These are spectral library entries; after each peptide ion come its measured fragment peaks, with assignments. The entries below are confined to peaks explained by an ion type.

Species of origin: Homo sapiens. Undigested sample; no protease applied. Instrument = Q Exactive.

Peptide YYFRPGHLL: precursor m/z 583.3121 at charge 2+
```
86.097 | 100 immonium L/I
110.071 | 64 immonium H
120.081 | 41 immonium F
136.076 | 92 immonium Y
223.155 | 21 int(HL-CO)
245.184 | 5 y2
251.149 | 11 int(HL)
299.138 | 19 a2
327.133 | 4 b2
630.303 | 5 b4
784.372 | 6 b6
839.486 | 14 y7
893.440 | 40 a7
921.431 | 25 b7
1002.541 | 7 y8
```
ID confidence: 99%

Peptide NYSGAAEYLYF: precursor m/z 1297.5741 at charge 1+
```
120.081 | 17 immonium F
136.076 | 100 immonium Y
200.103 | 11 int(GAA)
201.087 | 39 int(AE)
216.097 | 24 int(SGA)
249.160 | 27 int(YL-CO)
250.118 | 40 a2
265.118 | 11 int(EY-CO)
272.124 | 11 int(AAE)
277.154 | 26 int(YL)
278.113 | 59 b2
287.134 | 20 int(SGAA)
293.113 | 29 int(EY)
329.148 | 31 y2
364.150 | 53 int(AEY)
379.161 | 10 int(YSGA)
476.176 | 28 b5-NH3
493.203 | 19 b5
547.214 | 30 b6-NH3
564.241 | 13 b6
676.256 | 23 b7-NH3
693.281 | 20 b7
```
ID confidence: 99%